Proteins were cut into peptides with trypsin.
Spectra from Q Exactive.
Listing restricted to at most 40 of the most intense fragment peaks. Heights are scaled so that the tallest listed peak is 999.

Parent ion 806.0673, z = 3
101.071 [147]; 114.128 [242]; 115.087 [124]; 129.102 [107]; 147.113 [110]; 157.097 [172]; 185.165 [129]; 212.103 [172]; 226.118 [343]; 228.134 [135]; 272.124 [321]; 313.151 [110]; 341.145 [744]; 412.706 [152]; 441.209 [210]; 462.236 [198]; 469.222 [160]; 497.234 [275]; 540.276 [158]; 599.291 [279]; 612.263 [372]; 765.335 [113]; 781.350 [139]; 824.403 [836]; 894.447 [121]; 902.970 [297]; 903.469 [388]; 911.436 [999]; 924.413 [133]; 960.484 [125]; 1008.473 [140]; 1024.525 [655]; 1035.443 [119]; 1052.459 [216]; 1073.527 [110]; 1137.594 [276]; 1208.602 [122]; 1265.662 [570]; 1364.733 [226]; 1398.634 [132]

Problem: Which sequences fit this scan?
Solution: VGDPQDPNTQVGALISPQHWEK, 0.99

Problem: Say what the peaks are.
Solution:
147.113: y1
462.236: y3
599.291: y4
824.403: y6
412.706: y6^2
911.436: y7
1024.525: y8
1137.594: y9
1265.662: y11
1364.733: y12
902.970: y16^2
960.484: y17^2
157.097: b2
272.124: b3
497.234: b5
612.263: b6
924.413: b9
1052.459: b10
894.447: y16-NH3^2
1035.443: b10-NH3
129.102: a2
1208.602: p^2
212.103: int(PN)
226.118: int(PQ)
228.134: int(QV)
313.151: int(PNT)
341.145: int(DPQ)
441.209: int(PNTQ)
540.276: int(PNTQV)
101.071: Imm-Q
903.469: y16^2 M+1

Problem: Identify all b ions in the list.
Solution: b2, b3, b5, b6, b9 and b10.

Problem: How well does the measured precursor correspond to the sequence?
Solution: The m/z calculates to 806.0679, so the error is -0.8 ppm.